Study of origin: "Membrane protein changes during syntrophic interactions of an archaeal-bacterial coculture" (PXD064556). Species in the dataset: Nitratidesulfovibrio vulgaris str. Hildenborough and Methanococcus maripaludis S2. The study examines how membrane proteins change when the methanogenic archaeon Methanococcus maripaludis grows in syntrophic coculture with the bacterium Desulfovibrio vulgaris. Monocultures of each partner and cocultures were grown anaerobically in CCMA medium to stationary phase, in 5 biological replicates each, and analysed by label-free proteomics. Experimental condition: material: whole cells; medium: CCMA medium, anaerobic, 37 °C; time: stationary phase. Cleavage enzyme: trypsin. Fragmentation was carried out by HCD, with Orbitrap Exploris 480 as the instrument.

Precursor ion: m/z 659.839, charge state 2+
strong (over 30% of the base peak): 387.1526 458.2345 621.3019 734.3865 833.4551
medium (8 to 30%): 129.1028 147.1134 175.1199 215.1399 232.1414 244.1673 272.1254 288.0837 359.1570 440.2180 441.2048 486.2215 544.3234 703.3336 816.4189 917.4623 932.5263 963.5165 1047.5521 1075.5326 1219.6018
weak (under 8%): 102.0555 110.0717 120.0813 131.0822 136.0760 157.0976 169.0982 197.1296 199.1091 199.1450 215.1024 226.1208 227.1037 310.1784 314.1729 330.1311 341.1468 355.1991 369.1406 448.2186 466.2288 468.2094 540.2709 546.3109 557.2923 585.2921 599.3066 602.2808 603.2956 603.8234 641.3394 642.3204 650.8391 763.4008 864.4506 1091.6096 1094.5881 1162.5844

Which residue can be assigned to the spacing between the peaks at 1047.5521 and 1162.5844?
A difference of 115.0323 is observed; it matches aspartate (D), residue mass 115.0269.

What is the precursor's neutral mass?
The calculation (m/z − 1.00728) × 2 returns 1317.663 Da.

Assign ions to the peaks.
| m/z | ion |
|---|---|
| 102.0555 | imm(E) |
| 129.1028 | a(2) |
| 136.0760 | imm(Y) |
| 157.0976 | b(2) |
| 175.1199 | y(1) |
| 199.1091 | int. PE-CO |
| 199.1450 | int. VV |
| 215.1024 | int. DV |
| 227.1037 | int. PE |
| 232.1414 | y(2) |
| 272.1254 | b(3) |
| 288.0837 | int. GDD |
| 314.1729 | int. DVV |
| 330.1311 | int. DDV |
| 359.1570 | a(4) |
| 369.1406 | b(4)-H2O |
| 387.1526 | b(4) |
| 458.2345 | y(4) |
| 468.2094 | b(5)-H2O |
| 486.2215 | b(5) |
| 557.2923 | a(6) |
| 585.2921 | b(6) |
| 603.2956 | y(5)-H2O |
| 621.3019 | y(5) |
| 650.8391 | precursor-H2O 2+ |
| 734.3865 | y(6) |
| 833.4551 | y(7) |
| 932.5263 | y(8) |
| 1047.5521 | y(9) |
| 1162.5844 | y(10) |
| 1219.6018 | y(11) |

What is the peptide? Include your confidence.
VGDDVVLYPEGR 0.99

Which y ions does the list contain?
y1, y2, y4, y5, y6, y7, y8, y9, y10 and y11.